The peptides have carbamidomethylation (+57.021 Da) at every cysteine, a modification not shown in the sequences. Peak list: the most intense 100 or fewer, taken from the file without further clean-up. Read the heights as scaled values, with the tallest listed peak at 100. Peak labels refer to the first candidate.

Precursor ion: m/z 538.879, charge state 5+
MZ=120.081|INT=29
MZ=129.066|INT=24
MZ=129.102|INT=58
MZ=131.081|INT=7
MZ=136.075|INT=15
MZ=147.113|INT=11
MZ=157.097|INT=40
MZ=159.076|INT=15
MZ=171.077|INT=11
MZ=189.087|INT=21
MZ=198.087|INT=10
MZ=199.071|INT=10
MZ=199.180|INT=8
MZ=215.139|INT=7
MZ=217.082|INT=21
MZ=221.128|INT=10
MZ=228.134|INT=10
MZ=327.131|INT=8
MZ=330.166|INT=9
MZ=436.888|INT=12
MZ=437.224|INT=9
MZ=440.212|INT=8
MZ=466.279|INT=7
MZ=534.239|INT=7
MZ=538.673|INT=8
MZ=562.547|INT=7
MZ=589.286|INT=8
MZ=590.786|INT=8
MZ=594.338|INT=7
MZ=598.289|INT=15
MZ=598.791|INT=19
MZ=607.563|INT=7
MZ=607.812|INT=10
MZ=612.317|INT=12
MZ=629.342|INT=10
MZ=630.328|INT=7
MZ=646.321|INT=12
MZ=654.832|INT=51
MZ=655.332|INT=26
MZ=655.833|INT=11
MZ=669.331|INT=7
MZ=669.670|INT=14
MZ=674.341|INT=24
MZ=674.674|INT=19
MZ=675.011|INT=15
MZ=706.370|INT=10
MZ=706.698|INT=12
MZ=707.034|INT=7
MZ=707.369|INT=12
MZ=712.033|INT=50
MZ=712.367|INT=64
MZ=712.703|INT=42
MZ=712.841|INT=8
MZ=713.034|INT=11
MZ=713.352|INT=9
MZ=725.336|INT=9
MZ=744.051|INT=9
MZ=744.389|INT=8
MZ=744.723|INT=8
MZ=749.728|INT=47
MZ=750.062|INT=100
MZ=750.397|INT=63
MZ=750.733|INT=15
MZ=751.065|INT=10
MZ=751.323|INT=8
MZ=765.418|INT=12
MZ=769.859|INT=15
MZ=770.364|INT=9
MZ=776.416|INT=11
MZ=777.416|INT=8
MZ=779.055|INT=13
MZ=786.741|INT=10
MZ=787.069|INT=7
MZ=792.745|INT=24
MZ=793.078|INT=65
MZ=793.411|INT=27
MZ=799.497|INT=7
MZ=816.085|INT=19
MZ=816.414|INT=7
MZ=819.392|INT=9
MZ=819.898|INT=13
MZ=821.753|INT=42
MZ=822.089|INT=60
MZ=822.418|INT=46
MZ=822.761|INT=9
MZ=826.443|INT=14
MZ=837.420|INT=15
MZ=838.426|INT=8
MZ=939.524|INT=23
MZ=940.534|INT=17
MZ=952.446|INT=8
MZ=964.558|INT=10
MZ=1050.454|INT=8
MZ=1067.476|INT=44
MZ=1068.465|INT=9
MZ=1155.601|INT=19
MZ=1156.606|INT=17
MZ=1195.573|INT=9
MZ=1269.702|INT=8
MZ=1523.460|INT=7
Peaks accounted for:
147.11: y1 +K
466.28: y3 +YR
594.34: y4 +Q
837.42: y6 +NE
952.45: y7 +D
1067.48: y8 +D
534.24: y8++
1195.57: y9 +K
598.29: y9++
654.83: y10++ +L
436.89: y10+++
769.86: y12++ +DD
819.39: y13++ +V
674.34: y16+++ +NRI
712.03: y17+++ +I
749.73: y18+++ +I
792.75: y19+++ +E
821.75: y20+++ +S
157.10: b2 +VG
228.13: b3 +A
1050.45: y8-NH3
589.29: y9-H2O++
646.32: y10-NH3++
129.10: a2
129.07: internal GA
131.08: internal AS-CO
159.08: internal AS
189.09: internal SE-CO
199.07: internal SE-H2O
217.08: internal SE
330.17: internal SEI
136.08: imm(Y)
437.22: y10+++ isotope
598.79: y9++ isotope
655.33: y10++ isotope
655.83: y10++ 2nd isotope
674.67: y16+++ isotope
675.01: y16+++ 2nd isotope
712.37: y17+++ isotope
712.70: y17+++ 2nd isotope
713.03: y17+++ 3rd isotope
750.06: y18+++ isotope
750.40: y18+++ 2nd isotope
750.73: y18+++ 3rd isotope
770.36: y12++ isotope
793.08: y19+++ isotope
793.41: y19+++ 2nd isotope
819.90: y13++ isotope
822.09: y20+++ isotope
822.42: y20+++ 2nd isotope
838.43: y6 isotope
Ranking:
1. VGASEIINRIVDDLKDDNEQYRK - 0.99
Mods: none
Elemental formula: C114H188N34O41
Bonds covered: 16 of 22
Neutral mass: 2689.359 Da

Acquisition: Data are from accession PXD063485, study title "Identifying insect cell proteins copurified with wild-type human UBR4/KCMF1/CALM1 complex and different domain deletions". Species of origin: Trichoplusia ni. Human UBR4/KCMF1/CALM1 E4 ubiquitin ligase complexes (wild type and deletions of the KCMF1 ZZ-DZB domain, the UBR4 BS2 domain or the UBR4 UBL domain) were purified from insect cells. LC-MS identified insect proteins that copurify with the complexes, looking for proteins lost on domain deletion. Digests with three proteases were used to map the native N-termini of the copurified proteins. Each run is a combined search result covering several complex variants. Recorded for this sample: strain: High Five cells; material: purified recombinant human UBR4/KCMF1/CALM1 complex with copurified insect proteins; extract: HisTrap affinity and size-exclusion purification. Digestion of the proteins employed trypsin. Measured on Orbitrap Exploris 480 (HCD).